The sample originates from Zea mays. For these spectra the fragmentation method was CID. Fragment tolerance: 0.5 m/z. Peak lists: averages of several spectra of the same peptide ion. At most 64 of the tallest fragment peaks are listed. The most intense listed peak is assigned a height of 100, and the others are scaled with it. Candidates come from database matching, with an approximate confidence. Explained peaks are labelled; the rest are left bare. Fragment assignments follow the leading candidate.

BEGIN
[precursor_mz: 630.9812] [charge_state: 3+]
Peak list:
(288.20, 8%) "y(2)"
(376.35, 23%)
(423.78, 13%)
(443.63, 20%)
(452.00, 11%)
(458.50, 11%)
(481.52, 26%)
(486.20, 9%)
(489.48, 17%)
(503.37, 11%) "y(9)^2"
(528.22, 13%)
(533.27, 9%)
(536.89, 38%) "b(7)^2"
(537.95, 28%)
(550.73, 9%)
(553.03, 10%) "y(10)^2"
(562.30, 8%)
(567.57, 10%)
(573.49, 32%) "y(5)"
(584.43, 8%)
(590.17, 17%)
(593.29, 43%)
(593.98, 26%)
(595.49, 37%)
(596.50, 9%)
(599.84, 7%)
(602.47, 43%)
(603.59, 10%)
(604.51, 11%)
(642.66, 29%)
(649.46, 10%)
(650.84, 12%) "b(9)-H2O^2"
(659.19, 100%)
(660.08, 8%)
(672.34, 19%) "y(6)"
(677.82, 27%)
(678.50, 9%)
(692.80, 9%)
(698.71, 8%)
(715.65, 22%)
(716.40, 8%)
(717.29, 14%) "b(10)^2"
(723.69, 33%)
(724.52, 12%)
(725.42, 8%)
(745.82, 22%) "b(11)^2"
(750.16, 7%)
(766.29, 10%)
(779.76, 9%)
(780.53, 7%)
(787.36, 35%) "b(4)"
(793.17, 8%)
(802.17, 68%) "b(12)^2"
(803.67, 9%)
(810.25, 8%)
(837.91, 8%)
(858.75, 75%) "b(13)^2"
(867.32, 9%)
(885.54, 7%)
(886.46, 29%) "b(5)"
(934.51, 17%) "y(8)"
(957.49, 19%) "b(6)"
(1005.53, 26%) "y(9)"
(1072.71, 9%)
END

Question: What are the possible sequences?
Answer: (+229.16)-SFC(+57.02)YVADM(+15.99)VDGLIR
Estimated confidence: 0.99